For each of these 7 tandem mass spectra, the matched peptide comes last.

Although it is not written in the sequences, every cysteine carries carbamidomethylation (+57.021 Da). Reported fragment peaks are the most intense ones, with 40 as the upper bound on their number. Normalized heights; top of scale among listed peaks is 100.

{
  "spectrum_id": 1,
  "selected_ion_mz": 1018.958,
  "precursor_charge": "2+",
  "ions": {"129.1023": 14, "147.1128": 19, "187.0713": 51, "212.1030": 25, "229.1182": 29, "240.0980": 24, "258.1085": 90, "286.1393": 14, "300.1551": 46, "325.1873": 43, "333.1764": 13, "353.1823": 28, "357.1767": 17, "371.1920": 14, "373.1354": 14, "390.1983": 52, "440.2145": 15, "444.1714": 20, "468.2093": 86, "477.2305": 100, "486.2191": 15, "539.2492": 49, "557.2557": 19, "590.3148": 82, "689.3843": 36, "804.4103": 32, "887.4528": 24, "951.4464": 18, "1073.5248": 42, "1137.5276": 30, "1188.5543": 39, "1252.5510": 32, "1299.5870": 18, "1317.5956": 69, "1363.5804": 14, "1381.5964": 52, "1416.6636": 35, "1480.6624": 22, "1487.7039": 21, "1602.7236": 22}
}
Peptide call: EGALDAVEDWM(+15.99)DVLSGGEK [99%]
Molecular formula: C86H133N21O34S
Identified fragments:
| m/z | ion |
|---|---|
| 147.1128 | y1 |
| 333.1764 | y3 |
| 390.1983 | y4 |
| 477.2305 | y5 |
| 590.3148 | y6 |
| 689.3843 | y7 |
| 804.4103 | y8 |
| 951.4464 | y9 |
| 1137.5276 | y10 |
| 1252.5510 | y11 |
| 1381.5964 | y12 |
| 1480.6624 | y13 |
| 187.0713 | b2 |
| 258.1085 | b3 |
| 371.1920 | b4 |
| 486.2191 | b5 |
| 557.2557 | b6 |
| 129.1023 | y1-H2O |
| 887.4528 | y9-CH4SO |
| 1073.5248 | y10-CH4SO |
| 1188.5543 | y11-CH4SO |
| 1317.5956 | y12-CH4SO |
| 1363.5804 | y12-H2O |
| 1416.6636 | y13-CH4SO |
| 1487.7039 | y14-CH4SO |
| 1602.7236 | y15-CH4SO |
| 240.0980 | b3-H2O |
| 353.1823 | b4-H2O |
| 468.2093 | b5-H2O |
| 539.2492 | b6-H2O |
| 229.1182 | int(LD) |
| 286.1393 | int(DAV) |
| 300.1551 | int(ALD) |
| 357.1767 | int(GALD) |

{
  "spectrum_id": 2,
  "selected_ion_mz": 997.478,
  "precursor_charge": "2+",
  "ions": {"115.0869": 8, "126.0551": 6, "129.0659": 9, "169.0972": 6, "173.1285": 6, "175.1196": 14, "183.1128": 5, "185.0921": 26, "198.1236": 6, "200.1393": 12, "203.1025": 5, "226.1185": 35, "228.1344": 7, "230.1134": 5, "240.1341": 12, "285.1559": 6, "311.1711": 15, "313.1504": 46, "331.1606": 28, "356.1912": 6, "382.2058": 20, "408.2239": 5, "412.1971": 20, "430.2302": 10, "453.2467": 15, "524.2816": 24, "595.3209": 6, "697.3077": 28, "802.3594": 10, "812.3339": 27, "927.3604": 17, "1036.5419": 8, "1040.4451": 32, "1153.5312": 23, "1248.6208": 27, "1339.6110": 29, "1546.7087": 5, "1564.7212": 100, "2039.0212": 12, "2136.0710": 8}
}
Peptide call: TTQVPQWILDDCYQAR [99%]
Molecular formula: C87H132N24O28S
Identified fragments:
| m/z | ion |
|---|---|
| 175.1196 | y1 |
| 697.3077 | y5 |
| 812.3339 | y6 |
| 927.3604 | y7 |
| 1040.4451 | y8 |
| 1153.5312 | y9 |
| 1339.6110 | y10 |
| 1564.7212 | y12 |
| 203.1025 | b2 |
| 331.1606 | b3 |
| 430.2302 | b4 |
| 1546.7087 | y12-H2O |
| 185.0921 | b2-H2O |
| 313.1504 | b3-H2O |
| 198.1236 | int(PQ-CO) |
| 200.1393 | int(QV-CO) |
| 226.1185 | int(PQ) |
| 228.1344 | int(QV) |
| 230.1134 | int(TQ) |
| 412.1971 | int(PQW) |
| 453.2467 | int(QVPQ) |

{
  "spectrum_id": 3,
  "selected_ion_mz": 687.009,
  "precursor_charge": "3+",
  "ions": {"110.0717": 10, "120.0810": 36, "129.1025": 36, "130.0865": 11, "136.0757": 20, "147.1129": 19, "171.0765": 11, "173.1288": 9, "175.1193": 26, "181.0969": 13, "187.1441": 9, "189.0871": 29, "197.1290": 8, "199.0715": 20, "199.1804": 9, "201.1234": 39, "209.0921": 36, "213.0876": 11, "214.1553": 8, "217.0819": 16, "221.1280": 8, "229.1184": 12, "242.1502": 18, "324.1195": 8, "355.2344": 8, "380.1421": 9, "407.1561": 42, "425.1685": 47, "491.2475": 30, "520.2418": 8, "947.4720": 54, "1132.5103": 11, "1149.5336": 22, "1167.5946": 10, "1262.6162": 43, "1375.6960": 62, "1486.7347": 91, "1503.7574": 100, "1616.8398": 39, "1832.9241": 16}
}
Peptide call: EPDTIQLISDVIEDCRR [99%]
Molecular formula: C85H143N25O32S
Identified fragments:
| m/z | ion |
|---|---|
| 175.1193 | y1 |
| 491.2475 | y3 |
| 947.4720 | y7 |
| 1149.5336 | y9 |
| 1262.6162 | y10 |
| 1375.6960 | y11 |
| 1503.7574 | y12 |
| 1616.8398 | y13 |
| 1832.9241 | y15 |
| 1132.5103 | y9-NH3 |
| 1486.7347 | y12-NH3 |
| 209.0921 | b2-H2O |
| 324.1195 | b3-H2O |
| 425.1685 | b4-H2O |
| 173.1288 | int(IS-CO) |
| 189.0871 | int(DT-CO) |
| 199.0715 | int(DT-H2O) |
| 201.1234 | int(IS) |
| 213.0876 | int(PD) |
| 214.1553 | int(IQ-CO) |
| 217.0819 | int(DT) |
| 242.1502 | int(IQ) |
| 355.2344 | int(IQL) |

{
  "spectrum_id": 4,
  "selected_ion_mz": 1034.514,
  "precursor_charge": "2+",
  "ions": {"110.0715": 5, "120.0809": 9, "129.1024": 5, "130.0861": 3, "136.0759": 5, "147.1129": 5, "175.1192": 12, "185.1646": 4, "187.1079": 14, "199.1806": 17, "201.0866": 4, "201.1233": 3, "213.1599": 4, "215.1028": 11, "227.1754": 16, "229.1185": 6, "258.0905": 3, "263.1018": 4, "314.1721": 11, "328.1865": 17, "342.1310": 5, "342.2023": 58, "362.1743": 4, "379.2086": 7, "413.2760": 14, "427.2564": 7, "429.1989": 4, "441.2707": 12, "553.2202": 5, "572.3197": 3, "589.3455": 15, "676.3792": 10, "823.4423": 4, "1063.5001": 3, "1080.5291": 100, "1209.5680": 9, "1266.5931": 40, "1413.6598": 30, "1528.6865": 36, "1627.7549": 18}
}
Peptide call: ILDVVDFGEPCFSPIGFR [99%]
Molecular formula: C96H142N22O27S
Identified fragments:
| m/z | ion |
|---|---|
| 175.1192 | y1 |
| 379.2086 | y3 |
| 589.3455 | y5 |
| 676.3792 | y6 |
| 823.4423 | y7 |
| 1080.5291 | y9 |
| 1209.5680 | y10 |
| 1266.5931 | y11 |
| 1413.6598 | y12 |
| 1528.6865 | y13 |
| 1627.7549 | y14 |
| 227.1754 | b2 |
| 342.2023 | b3 |
| 441.2707 | b4 |
| 572.3197 | y5-NH3 |
| 1063.5001 | y9-NH3 |
| 199.1806 | a2 |
| 413.2760 | a4 |
| 187.1079 | int(DV-CO) |
| 201.1233 | int(LD-CO) |
| 215.1028 | int(DV) |
| 229.1185 | int(LD) |
| 258.0905 | int(PC) |
| 263.1018 | int(DF) |
| 314.1721 | int(DVV) |
| 328.1865 | int(LDV) |
| 427.2564 | int(LDVV) |
| 429.1989 | int(DVVD) |
| 120.0809 | F immonium |

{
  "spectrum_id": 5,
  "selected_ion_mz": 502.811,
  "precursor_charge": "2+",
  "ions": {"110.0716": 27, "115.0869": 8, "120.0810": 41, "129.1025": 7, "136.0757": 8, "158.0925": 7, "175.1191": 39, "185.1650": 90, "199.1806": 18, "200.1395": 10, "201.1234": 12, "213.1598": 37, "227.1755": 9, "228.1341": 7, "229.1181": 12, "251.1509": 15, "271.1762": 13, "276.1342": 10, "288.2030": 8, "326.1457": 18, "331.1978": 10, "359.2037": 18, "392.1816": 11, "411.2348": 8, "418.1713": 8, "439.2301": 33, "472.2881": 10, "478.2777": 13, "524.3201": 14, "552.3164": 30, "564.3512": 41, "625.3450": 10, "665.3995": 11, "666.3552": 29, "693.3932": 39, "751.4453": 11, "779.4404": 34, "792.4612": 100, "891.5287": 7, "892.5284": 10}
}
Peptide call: LVVEYLLR [99%]
Molecular formula: C48H81N11O12
Identified fragments:
| m/z | ion |
|---|---|
| 175.1191 | y1 |
| 288.2030 | y2 |
| 564.3512 | y4 |
| 693.3932 | y5 |
| 792.4612 | y6 |
| 891.5287 | y7 |
| 213.1598 | b2 |
| 158.0925 | y1-NH3 |
| 271.1762 | y2-NH3 |
| 185.1650 | a2 |
| 199.1806 | int(LL-CO) |
| 201.1234 | int(VE-CO) |
| 227.1755 | int(LL) |
| 229.1181 | int(VE) |
| 392.1816 | int(VEY) |
| 136.0757 | Y immonium |

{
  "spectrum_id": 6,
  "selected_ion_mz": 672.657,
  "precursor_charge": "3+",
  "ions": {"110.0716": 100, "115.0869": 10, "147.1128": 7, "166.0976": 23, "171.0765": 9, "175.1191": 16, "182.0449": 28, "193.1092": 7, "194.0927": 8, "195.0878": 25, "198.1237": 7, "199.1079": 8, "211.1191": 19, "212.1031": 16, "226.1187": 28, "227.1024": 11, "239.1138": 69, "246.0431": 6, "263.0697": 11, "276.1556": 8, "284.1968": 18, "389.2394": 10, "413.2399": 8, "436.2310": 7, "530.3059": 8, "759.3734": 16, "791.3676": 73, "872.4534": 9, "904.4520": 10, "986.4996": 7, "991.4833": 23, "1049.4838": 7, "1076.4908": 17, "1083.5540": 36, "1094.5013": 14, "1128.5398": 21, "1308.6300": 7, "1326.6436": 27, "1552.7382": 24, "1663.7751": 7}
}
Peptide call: HTPQPEPTHSIPEEFNR [99%]
Molecular formula: C88H130N26O29
Identified fragments:
| m/z | ion |
|---|---|
| 175.1191 | y1 |
| 436.2310 | y3 |
| 791.3676 | y6 |
| 904.4520 | y7 |
| 991.4833 | y8 |
| 1128.5398 | y9 |
| 1326.6436 | y11 |
| 1552.7382 | y13 |
| 239.1138 | b2 |
| 1308.6300 | y11-H2O |
| 1663.7751 | y14-NH3 |
| 1094.5013 | b10-H2O |
| 211.1191 | a2 |
| 198.1237 | int(PQ-CO) |
| 199.1079 | int(TP) |
| 226.1187 | int(PQ) |
| 227.1024 | int(PE) |
| 110.0716 | H immonium |

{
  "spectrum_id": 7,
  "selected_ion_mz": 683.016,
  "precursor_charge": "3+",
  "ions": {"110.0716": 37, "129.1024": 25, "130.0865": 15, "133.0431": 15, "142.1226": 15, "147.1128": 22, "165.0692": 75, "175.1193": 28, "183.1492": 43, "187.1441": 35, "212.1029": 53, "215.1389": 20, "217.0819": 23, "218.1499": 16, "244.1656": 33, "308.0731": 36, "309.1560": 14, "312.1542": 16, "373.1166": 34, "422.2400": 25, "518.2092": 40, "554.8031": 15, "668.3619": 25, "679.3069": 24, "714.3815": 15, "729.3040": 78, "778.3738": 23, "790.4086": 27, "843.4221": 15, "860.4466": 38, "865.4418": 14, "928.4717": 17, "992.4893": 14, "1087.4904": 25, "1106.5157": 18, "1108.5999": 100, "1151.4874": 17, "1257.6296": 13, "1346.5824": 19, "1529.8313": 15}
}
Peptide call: M(+15.99)CPLPNPIPTNKPTPEPK [90%]
Molecular formula: C90H147N23O27S2
Identified fragments:
| m/z | ion |
|---|---|
| 147.1128 | y1 |
| 244.1656 | y2 |
| 668.3619 | y6 |
| 1108.5999 | y10 |
| 554.8031 | y10²⁺ |
| 1529.8313 | y14 |
| 308.0731 | b2 |
| 518.2092 | b4 |
| 729.3040 | b6 |
| 129.1024 | y1-H2O |
| 130.0865 | y1-NH3 |
| 309.1560 | int(PNP) |
| 422.2400 | int(PLPN) |
| 133.0431 | C(cam) immonium |

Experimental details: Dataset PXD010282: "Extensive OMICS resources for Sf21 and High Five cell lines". Organisms in this study: Spodoptera frugiperda and Trichoplusia ni. The sample was digested using trypsin. Note that fragments of known charge are reported as if singly charged.